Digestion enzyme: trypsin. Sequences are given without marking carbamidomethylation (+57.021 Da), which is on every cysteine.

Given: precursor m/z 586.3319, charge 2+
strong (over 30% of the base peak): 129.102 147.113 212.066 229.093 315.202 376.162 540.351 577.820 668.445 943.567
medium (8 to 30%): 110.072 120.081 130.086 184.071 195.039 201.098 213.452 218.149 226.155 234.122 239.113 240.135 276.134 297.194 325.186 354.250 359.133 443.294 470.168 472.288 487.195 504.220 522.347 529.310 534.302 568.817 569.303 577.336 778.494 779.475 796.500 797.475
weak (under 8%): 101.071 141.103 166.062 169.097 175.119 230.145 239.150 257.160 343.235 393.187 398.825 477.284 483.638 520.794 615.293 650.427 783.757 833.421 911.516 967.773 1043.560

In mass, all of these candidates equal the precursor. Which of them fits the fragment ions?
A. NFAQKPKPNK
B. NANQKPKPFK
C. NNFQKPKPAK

It's C: NNFQKPKPAK. How many b and y ions match? 3 for A, 2 for B and 13 for C.

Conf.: confident
Explained peaks: 101.071 is Imm-Q, 120.081 is Imm-F, 129.102 is y1-H2O, 130.086 is y1-NH3, 141.103 is internal PA-CO, 147.113 is y1, 169.097 is internal PA, 201.098 is a2, 212.066 is b2-NH3, 218.149 is y2, 226.155 is internal KP, 229.093 is b2, 257.160 is internal QK, 276.134 is internal FQ, 297.194 is y3-H2O, 315.202 is y3, 354.250 is internal KPK, 359.133 is b3-NH3, 376.162 is b3, 443.294 is y4, 472.288 is y8²⁺, 487.195 is b4-NH3, 504.220 is b4, 520.794 is y9-NH3²⁺, 529.310 is y9²⁺, 540.351 is y5, 577.820 is prec-NH3²⁺, 615.293 is b5-NH3, 668.445 is y6, 779.475 is y7-NH3, 796.500 is y7, 943.567 is y8